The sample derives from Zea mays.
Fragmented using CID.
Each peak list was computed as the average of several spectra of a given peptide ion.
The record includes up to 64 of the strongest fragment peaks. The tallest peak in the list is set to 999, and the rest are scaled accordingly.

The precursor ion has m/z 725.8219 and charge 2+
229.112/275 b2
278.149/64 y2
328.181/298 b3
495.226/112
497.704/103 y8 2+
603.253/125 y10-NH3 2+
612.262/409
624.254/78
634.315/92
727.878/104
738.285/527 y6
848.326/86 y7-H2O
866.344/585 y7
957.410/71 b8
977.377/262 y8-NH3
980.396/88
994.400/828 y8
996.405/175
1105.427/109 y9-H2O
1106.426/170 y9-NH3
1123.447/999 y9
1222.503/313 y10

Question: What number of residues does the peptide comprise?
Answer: Number of residues: 12.

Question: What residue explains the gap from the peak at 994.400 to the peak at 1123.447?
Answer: The separation is 129.047, consistent with glutamate (E) at residue mass 129.043.

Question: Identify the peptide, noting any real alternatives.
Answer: DIVEQQDETDMK
ID confidence: almost certain, 99%